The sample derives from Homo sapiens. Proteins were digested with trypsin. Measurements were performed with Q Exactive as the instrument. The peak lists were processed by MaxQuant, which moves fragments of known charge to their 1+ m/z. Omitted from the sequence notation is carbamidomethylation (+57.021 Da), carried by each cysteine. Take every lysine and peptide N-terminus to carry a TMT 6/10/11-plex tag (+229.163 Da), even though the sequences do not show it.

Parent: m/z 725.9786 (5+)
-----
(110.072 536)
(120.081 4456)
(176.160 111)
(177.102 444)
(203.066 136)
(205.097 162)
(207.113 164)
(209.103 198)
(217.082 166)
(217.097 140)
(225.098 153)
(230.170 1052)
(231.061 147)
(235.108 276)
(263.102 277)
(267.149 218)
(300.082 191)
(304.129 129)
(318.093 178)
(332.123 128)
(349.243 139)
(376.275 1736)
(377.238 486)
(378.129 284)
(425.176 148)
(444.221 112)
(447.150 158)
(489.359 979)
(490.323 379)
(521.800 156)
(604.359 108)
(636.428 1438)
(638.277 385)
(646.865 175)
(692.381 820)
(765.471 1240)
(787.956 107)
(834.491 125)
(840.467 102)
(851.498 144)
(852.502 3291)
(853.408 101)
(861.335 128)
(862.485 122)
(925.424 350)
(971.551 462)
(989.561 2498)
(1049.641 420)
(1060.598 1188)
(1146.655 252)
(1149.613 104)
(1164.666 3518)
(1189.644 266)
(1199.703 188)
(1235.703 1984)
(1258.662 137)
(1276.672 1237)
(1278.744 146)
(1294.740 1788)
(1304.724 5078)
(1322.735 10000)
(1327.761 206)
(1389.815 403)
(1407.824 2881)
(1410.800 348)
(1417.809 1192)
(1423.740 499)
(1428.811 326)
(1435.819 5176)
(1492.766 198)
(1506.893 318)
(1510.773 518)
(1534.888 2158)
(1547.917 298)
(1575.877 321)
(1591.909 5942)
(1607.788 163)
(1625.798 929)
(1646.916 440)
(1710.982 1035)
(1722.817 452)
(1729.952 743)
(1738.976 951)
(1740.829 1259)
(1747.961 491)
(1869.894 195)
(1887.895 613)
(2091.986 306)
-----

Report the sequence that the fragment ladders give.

Given a precursor m/z of 725.9786 and a charge of 5+, the neutral mass equals 3624.857 Da.

The y ladder begins at 19.018 (water plus a proton) and is read from the C-terminus:
y1 376.275: +357.257 = K(+229.16)
y2 489.359: +113.084 = L/I
y3 636.428: +147.069 = F
y4 765.471: +129.043 = E
y5 852.502: +87.031 = S
y6 989.561: +137.059 = H
y7 1060.598: +71.037 = A
y8 1189.644: +129.046 = E
y9 1276.672: +87.028 = S
y10 1423.740: +147.068 = F
y11 1510.773: +87.033 = S
y12 1625.798: +115.025 = D
y13 1740.829: +115.031 = D
y14 1887.895: +147.066 = F
y16 2091.986: +204.091 = a gap that fits F + G (order open)
Intact peptide (MH+) less the final y ion: 1533.88 = unidentified residues

We read the b series from the N-terminus, starting from a proton (1.007):
b1 377.238: +376.231 = F with the terminal +229.16
b2 490.323: +113.085 = L/I
b4 692.381: +202.058 = a gap that fits A + M, or D + S (order open)
b5 1049.641: +357.260 = K(+229.16)
b6 1164.666: +115.025 = D
b7 1235.703: +71.037 = A
b8 1322.735: +87.032 = S
b9 1435.819: +113.084 = L/I
b10 1534.888: +99.069 = V
b11 1591.909: +57.021 = G
b12 1738.976: +147.067 = F

Partial sequence: FL<202.058>KDASLVGFFDDSFSEAHSEFLK. Each L may be isoleucine.

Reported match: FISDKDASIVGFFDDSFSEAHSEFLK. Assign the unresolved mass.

202.058: SD, 202.059 by calculation
The peptide's calculated mass is 3624.860 Da.

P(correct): 0.99
Peak annotations: 110.072 = immonium H | 120.081 = immonium F | 177.102 = internal GF-28 | 203.066 = internal SD | 205.097 = internal GF | 207.113 = internal SF-28 | 209.103 = internal AH | 217.082 = internal SE | 217.097 = internal SF-18 | 225.098 = internal HS | 230.170 = tag ion | 231.061 = internal DD | 235.108 = internal SF | 263.102 = internal FD | 300.082 = internal DDS-18 | 318.093 = internal DDS | 349.243 = a1 | 376.275 = y1 | 377.238 = b1 | 378.129 = internal FDD | 425.176 = internal SEAH | 489.359 = y2 | 490.323 = b2 | 521.800 = y7-18(2+) | 636.428 = y3 | 692.381 = b4 | 765.471 = y4 | 834.491 = y5-18 | 852.502 = y5 | 971.551 = y6-18 | 989.561 = y6 | 1049.641 = b5 | 1060.598 = y7 | 1146.655 = b6-18 | 1164.666 = b6 | 1189.644 = y8 | 1235.703 = b7 | 1258.662 = y9-18 | 1276.672 = y9 | 1294.740 = a8 | 1304.724 = b8-18 | 1322.735 = b8 | 1407.824 = a9 | 1417.809 = b9-18 | 1423.740 = y10 | 1435.819 = b9 | 1492.766 = y11-18 | 1506.893 = a10 | 1510.773 = y11 | 1534.888 = b10 | 1591.909 = b11 | 1607.788 = y12-18 | 1625.798 = y12 | 1710.982 = a12 | 1722.817 = y13-18 | 1738.976 = b12 | 1740.829 = y13 | 1869.894 = y14-18 | 1887.895 = y14 | 2091.986 = y16